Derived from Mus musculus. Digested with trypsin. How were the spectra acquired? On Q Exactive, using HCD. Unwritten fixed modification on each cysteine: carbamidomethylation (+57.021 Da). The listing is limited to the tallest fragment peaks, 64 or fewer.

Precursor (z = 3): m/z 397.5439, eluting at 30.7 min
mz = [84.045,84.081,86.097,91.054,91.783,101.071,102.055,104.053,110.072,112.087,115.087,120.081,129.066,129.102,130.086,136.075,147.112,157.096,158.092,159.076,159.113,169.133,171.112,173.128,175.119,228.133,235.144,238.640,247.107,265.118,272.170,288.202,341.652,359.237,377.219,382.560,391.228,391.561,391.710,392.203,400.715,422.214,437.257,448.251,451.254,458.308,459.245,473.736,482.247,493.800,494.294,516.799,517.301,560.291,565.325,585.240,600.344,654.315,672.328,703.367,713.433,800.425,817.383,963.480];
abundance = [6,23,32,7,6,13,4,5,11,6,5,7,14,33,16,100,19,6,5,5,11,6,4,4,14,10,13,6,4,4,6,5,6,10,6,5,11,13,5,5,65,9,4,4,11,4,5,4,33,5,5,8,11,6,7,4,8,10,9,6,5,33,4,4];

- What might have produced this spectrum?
  AGVYPERVGDK
Chance of being right: 0.99
Competing matches: none

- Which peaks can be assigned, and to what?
  136.075 = immonium Y, 400.715 = y7++, 482.247 = y8++, 800.425 = y7, 129.102 = y1-H2O, 84.081 = immonium K-NH3, 147.112 = y1, 130.086 = y1-NH3, 129.066 = b2, 101.071 = a2, 228.133 = b3, 654.315 = internal-PERVGD, 703.367 = y6, 112.087 = immonium R-NH3, 157.096 = internal-GV, 560.291 = y10++, 84.045 = immonium E-H2O, 391.710 = y7-H2O++, 392.203 = y7-NH3++, 473.736 = y8-NH3++, 102.055 = immonium E, 963.480 = y8

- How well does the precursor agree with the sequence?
  m/z (calc) = 397.5437; error = +0.6 ppm.

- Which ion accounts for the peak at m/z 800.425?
  m/z 800.425 corresponds to y7, i.e. the last 7 residues (PERVGDK), charge 1+.

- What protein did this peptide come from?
  Dynamin-1 (Dnm1, P39053), residues 623 to 633.